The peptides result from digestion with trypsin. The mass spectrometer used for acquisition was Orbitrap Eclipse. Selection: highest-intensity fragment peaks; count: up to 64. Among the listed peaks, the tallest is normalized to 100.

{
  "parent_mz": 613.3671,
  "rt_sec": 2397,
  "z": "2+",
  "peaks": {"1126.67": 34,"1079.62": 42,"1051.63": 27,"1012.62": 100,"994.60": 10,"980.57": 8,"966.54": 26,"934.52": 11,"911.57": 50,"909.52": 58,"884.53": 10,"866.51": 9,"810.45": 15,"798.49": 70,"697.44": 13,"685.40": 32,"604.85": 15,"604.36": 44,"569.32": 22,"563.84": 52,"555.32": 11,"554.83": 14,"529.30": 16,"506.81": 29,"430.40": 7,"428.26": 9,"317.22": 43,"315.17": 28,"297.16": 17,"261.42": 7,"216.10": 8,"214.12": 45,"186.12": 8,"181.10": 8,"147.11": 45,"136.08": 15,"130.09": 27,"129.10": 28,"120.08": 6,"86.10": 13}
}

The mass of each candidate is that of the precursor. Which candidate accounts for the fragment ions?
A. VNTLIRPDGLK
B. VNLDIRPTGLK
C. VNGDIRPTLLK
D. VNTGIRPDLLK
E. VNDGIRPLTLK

A - VNTLIRPDGLK. Matches among the b and y ions: 17 for A, 11 for B, 8 for C, 10 for D and 8 for E.

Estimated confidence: 99%
Peak assignments:
86.10 → imm L/I
129.10 → y1-H2O
130.09 → y1-NH3
147.11 → y1
186.12 → a2
214.12 → b2
216.10 → int. NT
297.16 → b3-H2O
315.17 → b3
317.22 → y3
428.26 → b4
506.81 → y9²⁺
529.30 → y5
554.83 → y10-H2O²⁺
555.32 → y10-NH3²⁺
563.84 → y10²⁺
604.36 → precursor-H2O²⁺
604.85 → precursor-NH3²⁺
685.40 → y6
697.44 → b6
798.49 → y7
909.52 → b8
911.57 → y8
966.54 → b9
1012.62 → y9
1051.63 → a10
1079.62 → b10
1126.67 → y10